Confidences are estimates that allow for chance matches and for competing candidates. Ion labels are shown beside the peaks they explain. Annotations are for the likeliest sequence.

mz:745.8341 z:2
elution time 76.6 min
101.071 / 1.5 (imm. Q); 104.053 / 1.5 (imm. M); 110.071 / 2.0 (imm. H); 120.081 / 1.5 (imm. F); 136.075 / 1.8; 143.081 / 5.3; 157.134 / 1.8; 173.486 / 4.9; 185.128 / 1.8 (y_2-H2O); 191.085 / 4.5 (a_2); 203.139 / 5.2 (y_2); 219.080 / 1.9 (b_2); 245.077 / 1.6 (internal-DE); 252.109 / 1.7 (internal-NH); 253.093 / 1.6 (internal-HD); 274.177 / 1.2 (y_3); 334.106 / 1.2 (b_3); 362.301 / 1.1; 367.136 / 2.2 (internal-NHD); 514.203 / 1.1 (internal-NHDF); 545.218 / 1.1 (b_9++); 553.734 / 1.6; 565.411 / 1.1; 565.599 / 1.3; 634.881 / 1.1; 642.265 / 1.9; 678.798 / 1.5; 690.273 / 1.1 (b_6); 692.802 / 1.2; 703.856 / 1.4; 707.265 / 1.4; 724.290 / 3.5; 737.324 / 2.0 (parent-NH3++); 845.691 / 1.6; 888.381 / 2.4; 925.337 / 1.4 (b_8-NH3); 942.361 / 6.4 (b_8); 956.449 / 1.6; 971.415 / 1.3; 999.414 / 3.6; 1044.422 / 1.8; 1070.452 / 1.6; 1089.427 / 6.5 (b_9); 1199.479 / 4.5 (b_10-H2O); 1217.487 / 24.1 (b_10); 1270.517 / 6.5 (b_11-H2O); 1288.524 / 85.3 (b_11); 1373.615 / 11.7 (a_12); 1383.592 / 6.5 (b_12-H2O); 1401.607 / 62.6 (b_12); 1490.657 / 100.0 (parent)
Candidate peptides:
1. SMDELNHDFQALA, 0.99
PTMs: none; Molecular formula: C63H95N17O23S; Monoisotopic mass: 1489.6507 Da; Precursor mass error: +1.9 ppm; Protein: Pumilio homolog 1 (PUM1, Q14671); Protein's organism: Homo sapiens; Measured neutral mass: 1489.654 Da

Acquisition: Material from Homo sapiens was analysed. Recorded for this sample: run type: fraction series; strain: SK-N-MC expressing HLA-A*02:01; material: cells; health: Ewing sarcoma; treatment: untreated; extract: HLA class I peptides (bb7.2 immunoprecipitation); fraction: 4. No protease digestion was performed before the peptides were measured. Acquired on Orbitrap Fusion.